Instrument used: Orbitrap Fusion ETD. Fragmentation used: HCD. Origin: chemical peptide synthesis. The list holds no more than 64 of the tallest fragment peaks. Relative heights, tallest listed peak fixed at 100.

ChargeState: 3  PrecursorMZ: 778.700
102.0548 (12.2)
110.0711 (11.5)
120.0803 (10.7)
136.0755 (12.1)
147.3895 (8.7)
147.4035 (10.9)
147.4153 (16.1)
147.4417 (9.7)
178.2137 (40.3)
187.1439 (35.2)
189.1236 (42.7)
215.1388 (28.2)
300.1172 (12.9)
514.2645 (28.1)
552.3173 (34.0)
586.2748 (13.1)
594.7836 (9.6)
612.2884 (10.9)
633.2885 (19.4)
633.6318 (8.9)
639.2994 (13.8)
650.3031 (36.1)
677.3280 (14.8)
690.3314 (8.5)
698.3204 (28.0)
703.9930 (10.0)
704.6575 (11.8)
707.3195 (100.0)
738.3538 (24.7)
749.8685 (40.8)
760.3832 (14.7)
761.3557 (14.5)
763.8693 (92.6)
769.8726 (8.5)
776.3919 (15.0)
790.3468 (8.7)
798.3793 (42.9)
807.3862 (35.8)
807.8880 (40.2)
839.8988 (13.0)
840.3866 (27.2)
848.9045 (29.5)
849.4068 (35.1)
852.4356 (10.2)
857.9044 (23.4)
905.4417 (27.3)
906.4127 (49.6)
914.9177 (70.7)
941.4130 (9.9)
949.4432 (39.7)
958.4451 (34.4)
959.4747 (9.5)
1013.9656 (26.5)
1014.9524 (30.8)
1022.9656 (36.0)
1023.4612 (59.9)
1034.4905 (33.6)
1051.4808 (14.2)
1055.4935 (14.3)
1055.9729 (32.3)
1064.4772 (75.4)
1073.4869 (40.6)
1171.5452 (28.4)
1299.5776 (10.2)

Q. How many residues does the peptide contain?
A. 20 amino acid residues.

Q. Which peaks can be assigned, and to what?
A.
- 189.12: y2
- 514.26: b4
- 677.33: b5
- 776.39: b6
- 905.44: b7
- 1034.49: b8
- 1171.55: b9
- 586.27: b9++
- 1299.58: b10
- 650.30: b10++
- 707.32: b11++
- 763.87: b12++
- 807.39: b13++
- 857.90: b14++
- 914.92: b15++
- 958.45: b16++
- 1022.97: b17++
- 1073.49: b18++
- 790.35: y8-H2O
- 698.32: b11-H2O++
- 798.38: b13-H2O++
- 848.90: b14-H2O++
- 849.41: b14-NH3++
- 906.41: b15-NH3++
- 949.44: b16-H2O++
- 1013.97: b17-H2O++
- 1064.48: b18-H2O++
- 102.05: a1
- 187.14: internal-TL-CO
- 215.14: internal-TL
- 110.07: imm H
- 136.08: imm Y
- 807.89: b13++ iso1
- 1023.46: b17++ iso1

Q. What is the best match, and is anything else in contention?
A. ERLDYVEEHQNLSTNSETLG
Certainty: very high, 99%